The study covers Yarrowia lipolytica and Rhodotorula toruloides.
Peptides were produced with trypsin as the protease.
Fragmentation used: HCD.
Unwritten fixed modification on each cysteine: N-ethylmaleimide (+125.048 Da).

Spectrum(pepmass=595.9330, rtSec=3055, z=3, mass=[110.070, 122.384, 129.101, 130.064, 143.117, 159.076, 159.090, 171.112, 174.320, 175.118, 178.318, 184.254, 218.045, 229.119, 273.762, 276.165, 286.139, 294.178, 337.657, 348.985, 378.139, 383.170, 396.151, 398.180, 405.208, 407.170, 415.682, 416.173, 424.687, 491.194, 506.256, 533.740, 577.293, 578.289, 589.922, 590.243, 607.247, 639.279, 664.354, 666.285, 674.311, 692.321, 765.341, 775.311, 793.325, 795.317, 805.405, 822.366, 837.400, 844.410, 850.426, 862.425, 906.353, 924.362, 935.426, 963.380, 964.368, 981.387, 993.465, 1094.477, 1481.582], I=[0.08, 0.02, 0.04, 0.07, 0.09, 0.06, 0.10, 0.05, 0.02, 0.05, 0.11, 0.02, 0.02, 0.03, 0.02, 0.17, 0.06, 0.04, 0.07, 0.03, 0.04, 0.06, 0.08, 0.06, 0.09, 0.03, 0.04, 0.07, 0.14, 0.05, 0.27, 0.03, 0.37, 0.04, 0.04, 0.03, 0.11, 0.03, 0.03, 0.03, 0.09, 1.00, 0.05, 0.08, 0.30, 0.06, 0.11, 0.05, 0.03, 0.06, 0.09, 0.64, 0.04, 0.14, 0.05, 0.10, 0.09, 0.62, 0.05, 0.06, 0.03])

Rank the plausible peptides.
1) EEHPNWMGIDATETR [99%]

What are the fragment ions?
mz,ion
110.070,imm H
143.117,int(GI-CO)
159.090,imm W
171.112,int(GI)
175.118,y_1+
229.119,int(ID)
276.165,y_2+
286.139,int(GID)
337.657,y_6-H2O++
378.139,b_3-H2O+
396.151,b_3+
398.180,int(PNW)
405.208,y_3+
491.194,b_8++
506.256,y_4+
577.293,y_5+
607.247,b_5+
674.311,y_6-H2O+
692.321,y_6+
775.311,b_6-H2O+
793.325,b_6+
805.405,y_7+
844.410,y_8-H2O+
862.425,y_8+
906.353,b_7-H2O+
924.362,b_7+
963.380,b_8-H2O+
964.368,b_8-NH3+
981.387,b_8+
993.465,y_9+
1094.477,b_9+

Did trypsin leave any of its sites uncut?
No.

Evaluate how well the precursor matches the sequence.
Calculated m/z: 595.9335; error: -0.9 ppm.

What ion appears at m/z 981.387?
The peak at m/z 981.387 belongs to b_8+, i.e. the first 8 residues (EEHPNWMG), charge 1+.

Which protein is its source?
DUF866-domain-containing protein (AAT19DRAFT_13799, A0A2T0A9S7, Rhodotorula toruloides), residues 62 to 76; number of other genes with the same peptide: 3.